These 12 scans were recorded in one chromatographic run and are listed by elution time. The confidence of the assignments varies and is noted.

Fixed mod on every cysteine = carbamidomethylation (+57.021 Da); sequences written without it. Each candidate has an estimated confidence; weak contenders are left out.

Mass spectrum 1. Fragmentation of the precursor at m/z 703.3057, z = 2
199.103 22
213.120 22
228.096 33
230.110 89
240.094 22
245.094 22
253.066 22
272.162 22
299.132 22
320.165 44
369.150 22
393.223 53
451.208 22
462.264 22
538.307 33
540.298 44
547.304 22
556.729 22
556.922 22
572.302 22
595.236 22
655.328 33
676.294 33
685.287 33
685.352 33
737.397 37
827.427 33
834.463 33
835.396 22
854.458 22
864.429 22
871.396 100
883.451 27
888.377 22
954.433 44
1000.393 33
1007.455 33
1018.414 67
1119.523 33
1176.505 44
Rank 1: AASSAM(+15.99)SEDFAFR (99%)
Ions assigned: 393.22 -> y3, 540.30 -> y4, 655.33 -> y5, 871.40 -> y7, 1018.41 -> y8, 1176.51 -> y10, 230.11 -> b3, 954.43 -> y8-CH4SO, 299.13 -> b4-H2O

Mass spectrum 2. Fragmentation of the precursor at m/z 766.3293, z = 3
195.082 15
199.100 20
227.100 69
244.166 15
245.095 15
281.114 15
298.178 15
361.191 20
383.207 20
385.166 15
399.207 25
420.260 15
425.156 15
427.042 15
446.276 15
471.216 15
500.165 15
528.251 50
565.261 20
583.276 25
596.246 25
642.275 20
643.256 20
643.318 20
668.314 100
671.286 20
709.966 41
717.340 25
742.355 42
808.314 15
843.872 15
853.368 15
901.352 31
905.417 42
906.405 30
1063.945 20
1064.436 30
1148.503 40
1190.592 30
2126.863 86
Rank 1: GIPEVGEAT(+79.97)SQNEYVDEHSR (45%); or GIPEVGEATS(+79.97)QNEYVDEHSR (40%)
Ions assigned, assuming the first: 399.21 -> y3, 528.25 -> y4, 742.36 -> y6, 905.42 -> y7, 1148.50 -> y9, 808.31 -> y13 2+, 901.35 -> y15 2+, 2126.86 -> y18, 1063.95 -> y18 2+

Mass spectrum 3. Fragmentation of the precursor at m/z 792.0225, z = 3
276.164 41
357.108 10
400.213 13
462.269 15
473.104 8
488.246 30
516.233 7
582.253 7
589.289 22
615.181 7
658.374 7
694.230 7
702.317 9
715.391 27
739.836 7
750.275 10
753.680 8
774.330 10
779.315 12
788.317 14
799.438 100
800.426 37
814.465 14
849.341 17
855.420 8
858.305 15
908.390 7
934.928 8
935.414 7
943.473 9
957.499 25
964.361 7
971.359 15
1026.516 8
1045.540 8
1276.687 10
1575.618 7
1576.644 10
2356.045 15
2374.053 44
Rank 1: DFKNS(+79.97)GELGTNSSGTPLTPDTR (80%)
Ions assigned: 276.16 -> y2, 488.25 -> y4, 589.29 -> y5, 799.44 -> y7, 400.21 -> y7 2+, 957.50 -> y9, 935.41 -> y18 2+, 753.68 -> y21 3+, 858.31 -> b7, 1575.62 -> b15, 788.32 -> b15 2+, 1026.52 -> y10-H2O, 516.23 -> b10-H3PO4 2+, 779.32 -> b15-H2O 2+, 2374.05 -> precursor

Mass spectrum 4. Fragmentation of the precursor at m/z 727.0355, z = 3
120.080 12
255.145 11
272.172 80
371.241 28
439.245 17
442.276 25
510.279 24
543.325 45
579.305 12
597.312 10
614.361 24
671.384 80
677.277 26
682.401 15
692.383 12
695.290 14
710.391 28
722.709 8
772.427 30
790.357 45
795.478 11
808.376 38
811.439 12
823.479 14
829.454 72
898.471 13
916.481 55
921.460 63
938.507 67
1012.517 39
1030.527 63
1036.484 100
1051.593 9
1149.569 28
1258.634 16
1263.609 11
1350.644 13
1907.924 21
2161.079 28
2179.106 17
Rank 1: RVNS(+79.97)ASLIDINSGTGATAVPR (99%)
Ions assigned: 272.17 -> y2, 371.24 -> y3, 442.28 -> y4, 543.33 -> y5, 614.36 -> y6, 671.38 -> y7, 772.43 -> y8, 829.45 -> y9, 916.48 -> y10, 1030.53 -> y11, 1258.63 -> y13, 695.29 -> b6, 808.38 -> b7, 921.46 -> b8, 1036.48 -> b9, 1149.57 -> b10, 1263.61 -> b11, 1350.64 -> b12, 1907.92 -> b19, 255.15 -> y2-NH3, 811.44 -> y9-H2O, 898.47 -> y10-H2O, 1012.52 -> y11-H2O, 120.08 -> b2-NH3 2+, 439.25 -> b4-H3PO4, 510.28 -> b5-H3PO4, 597.31 -> b6-H3PO4, 677.28 -> b6-H2O, 710.39 -> b7-H3PO4, 790.36 -> b7-H2O, 823.48 -> b8-H3PO4, 938.51 -> b9-H3PO4, 1051.59 -> b10-H3PO4

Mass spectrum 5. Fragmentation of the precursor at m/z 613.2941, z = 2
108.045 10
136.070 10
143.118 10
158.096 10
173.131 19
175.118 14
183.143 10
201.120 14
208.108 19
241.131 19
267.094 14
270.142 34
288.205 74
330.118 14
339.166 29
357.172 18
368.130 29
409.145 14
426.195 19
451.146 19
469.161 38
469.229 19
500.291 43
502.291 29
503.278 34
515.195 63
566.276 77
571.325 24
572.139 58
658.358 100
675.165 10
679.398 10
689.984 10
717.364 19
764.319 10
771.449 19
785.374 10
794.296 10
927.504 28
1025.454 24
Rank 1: SLS(+79.97)SLSAPDLR (85%); or SLSS(+79.97)LSAPDLR (10%)
Ions assigned, assuming the first: 175.12 -> y1, 288.21 -> y2, 500.29 -> y4, 571.33 -> y5, 658.36 -> y6, 771.45 -> y7, 1025.45 -> y9, 201.12 -> b2, 368.13 -> b3, 158.10 -> y1-NH3, 927.50 -> y9-H3PO4, 270.14 -> b3-H3PO4, 357.17 -> b4-H3PO4, 173.13 -> a2

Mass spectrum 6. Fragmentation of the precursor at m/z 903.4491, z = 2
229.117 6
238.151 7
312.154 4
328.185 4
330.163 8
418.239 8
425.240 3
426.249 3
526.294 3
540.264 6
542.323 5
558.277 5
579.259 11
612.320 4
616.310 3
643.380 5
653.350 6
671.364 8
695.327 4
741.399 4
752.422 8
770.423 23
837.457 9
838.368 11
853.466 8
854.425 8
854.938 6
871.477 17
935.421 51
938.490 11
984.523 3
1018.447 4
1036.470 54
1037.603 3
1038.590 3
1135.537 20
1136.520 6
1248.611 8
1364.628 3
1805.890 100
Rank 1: VETLDLVTPASTPAS(+79.97)PK (95%)
Ions assigned: 579.26 -> y5, 838.37 -> y8, 935.42 -> y9, 1036.47 -> y10, 1135.54 -> y11, 1248.61 -> y12, 229.12 -> b2, 330.16 -> b3, 558.28 -> b5, 671.36 -> b6, 770.42 -> b7, 871.48 -> b8, 837.46 -> y9-H3PO4, 938.49 -> y10-H3PO4, 1018.45 -> y10-H2O, 616.31 -> y12-NH3 2+, 312.15 -> b3-H2O, 425.24 -> b4-H2O, 540.26 -> b5-H2O, 653.35 -> b6-H2O, 752.42 -> b7-H2O, 853.47 -> b8-H2O, 1805.89 -> precursor, 328.19 -> int. DLV

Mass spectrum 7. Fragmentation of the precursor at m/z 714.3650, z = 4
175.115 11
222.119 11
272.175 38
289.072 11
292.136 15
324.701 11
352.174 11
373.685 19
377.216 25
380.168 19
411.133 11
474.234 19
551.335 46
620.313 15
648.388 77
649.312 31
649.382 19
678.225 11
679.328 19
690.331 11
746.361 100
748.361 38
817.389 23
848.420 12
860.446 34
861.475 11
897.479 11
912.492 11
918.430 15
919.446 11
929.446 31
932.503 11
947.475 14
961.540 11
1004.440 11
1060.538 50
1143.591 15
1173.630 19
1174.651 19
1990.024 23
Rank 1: GGAGHPNVGLSLLPGHLSGAAGSTPPLS(+79.97)PR (90%)
Ions assigned: 272.18 -> y2, 649.31 -> y5, 746.36 -> y6, 373.69 -> y6 2+, 380.17 -> b5, 690.33 -> b8, 860.45 -> b10, 947.48 -> b11, 474.23 -> b11 2+, 1060.54 -> b12, 1173.63 -> b13, 932.50 -> b21 2+, 551.34 -> y5-H3PO4, 648.39 -> y6-H3PO4, 324.70 -> y6-H3PO4 2+, 929.45 -> b11-H2O, 1990.02 -> b23-H2O, 1143.59 -> b26-NH3 2+, 352.17 -> a5

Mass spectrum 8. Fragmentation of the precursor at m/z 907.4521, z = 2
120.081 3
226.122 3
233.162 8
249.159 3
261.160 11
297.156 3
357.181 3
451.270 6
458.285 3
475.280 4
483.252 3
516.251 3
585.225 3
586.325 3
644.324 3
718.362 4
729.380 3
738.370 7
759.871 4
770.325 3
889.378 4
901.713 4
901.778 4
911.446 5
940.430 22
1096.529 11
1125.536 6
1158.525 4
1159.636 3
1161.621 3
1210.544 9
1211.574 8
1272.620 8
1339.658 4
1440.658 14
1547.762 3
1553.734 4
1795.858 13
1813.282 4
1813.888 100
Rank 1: FIITENGVSDATDYIR (90%)
Ions assigned: 451.27 -> y3, 738.37 -> y6, 940.43 -> y8, 1096.53 -> y10, 1440.66 -> y13, 1553.73 -> y14, 261.16 -> b2, 586.33 -> b5-H2O, 233.16 -> a2, 1813.89 -> precursor, 120.08 -> imm F

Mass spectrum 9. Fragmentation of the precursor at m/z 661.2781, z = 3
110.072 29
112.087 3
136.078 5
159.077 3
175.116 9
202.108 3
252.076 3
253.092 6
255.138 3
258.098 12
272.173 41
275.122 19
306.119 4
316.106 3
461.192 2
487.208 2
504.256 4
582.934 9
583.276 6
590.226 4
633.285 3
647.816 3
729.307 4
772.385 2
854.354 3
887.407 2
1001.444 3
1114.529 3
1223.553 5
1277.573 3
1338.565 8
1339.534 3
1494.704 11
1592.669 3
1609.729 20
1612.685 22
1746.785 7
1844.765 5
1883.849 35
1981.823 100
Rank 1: HHDAEYINDREYS(+79.97)PR (99%)
Ions assigned: 175.12 -> y1, 272.17 -> y2, 1592.67 -> y12, 854.35 -> y13 2+, 1844.77 -> y14, 275.12 -> b2, 461.19 -> b4, 590.23 -> b5, 504.26 -> y4-H3PO4, 647.82 -> y10-H3PO4 2+, 1494.70 -> y12-H3PO4, 1609.73 -> y13-H3PO4, 1746.79 -> y14-H3PO4, 1612.69 -> b13-H3PO4, 1981.82 -> precursor, 253.09 -> int. HD, 110.07 -> imm H, 112.09 -> imm R-NH3, 136.08 -> imm Y

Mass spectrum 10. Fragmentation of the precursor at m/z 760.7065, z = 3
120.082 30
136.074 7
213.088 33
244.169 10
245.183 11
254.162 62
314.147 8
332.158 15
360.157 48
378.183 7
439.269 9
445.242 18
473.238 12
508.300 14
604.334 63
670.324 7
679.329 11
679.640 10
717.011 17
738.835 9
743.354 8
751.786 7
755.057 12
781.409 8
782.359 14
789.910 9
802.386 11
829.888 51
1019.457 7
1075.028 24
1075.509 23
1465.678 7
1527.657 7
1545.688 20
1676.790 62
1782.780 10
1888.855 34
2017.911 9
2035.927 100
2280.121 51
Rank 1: RPGKS(+79.97)PVSNSQNSGSIPDFLL (60%); or RPGKSPVSNSQNS(+79.97)GSIPDFLL (15%); or RPGKSPVSNS(+79.97)QNSGSIPDFLL (10%)
Ions assigned, assuming the first: 245.18 -> y2, 604.33 -> y5, 254.16 -> b2, 802.39 -> b7, 738.84 -> b14 2+, 782.36 -> b15 2+, 1676.79 -> b16, 1888.86 -> b18, 2035.93 -> b19, 1075.03 -> b20 2+, 508.30 -> b5-H3PO4, 1545.69 -> b15-H2O, 789.91 -> b16-H3PO4 2+, 829.89 -> b16-H2O 2+, 2017.91 -> b19-H2O, 2280.12 -> precursor, 213.09 -> int. PD, 360.16 -> int. PDF, 473.24 -> int. IPDF, 120.08 -> imm F

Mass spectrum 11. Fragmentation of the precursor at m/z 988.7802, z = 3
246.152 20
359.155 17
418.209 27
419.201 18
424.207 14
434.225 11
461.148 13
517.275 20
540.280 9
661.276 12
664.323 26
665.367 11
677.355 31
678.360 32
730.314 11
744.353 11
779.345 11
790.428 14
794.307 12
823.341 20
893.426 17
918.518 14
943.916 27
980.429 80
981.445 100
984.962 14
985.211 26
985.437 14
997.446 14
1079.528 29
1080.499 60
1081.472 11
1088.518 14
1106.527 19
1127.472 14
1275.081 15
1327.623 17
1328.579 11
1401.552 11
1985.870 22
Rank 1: AASEGPM(+15.99)YGILGYTEDDVVSNDFVGDAR (90%)
Ions assigned: 246.15 -> y2, 418.21 -> y4, 517.28 -> y5, 893.43 -> y8, 980.43 -> y9, 1079.53 -> y10, 1275.08 -> y23 2+, 359.16 -> b4, 823.34 -> b8, 1106.53 -> b11, 1088.52 -> b11-H2O

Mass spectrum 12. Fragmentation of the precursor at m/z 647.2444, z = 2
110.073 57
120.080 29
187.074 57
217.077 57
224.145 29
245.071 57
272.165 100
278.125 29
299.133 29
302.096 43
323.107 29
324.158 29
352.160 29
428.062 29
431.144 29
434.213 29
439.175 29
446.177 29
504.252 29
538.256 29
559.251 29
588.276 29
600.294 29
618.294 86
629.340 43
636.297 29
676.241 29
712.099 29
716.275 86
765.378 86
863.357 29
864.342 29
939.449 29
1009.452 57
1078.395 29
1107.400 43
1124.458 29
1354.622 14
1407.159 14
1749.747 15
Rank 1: ADDEFNYS(+79.97)PR (99%)
Ions assigned: 439.18 -> y3, 716.28 -> y5, 863.36 -> y6, 1107.40 -> y8, 187.07 -> b2, 302.10 -> b3, 431.14 -> b4, 504.25 -> y4-H3PO4, 618.29 -> y5-H3PO4, 765.38 -> y6-H3PO4, 1009.45 -> y8-H3PO4, 1124.46 -> y9-H3PO4, 120.08 -> imm F

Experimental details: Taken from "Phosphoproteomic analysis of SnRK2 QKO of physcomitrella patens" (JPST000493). Digestion protease: trypsin. Tandem mass spectra were obtained on TripleTOF 5600.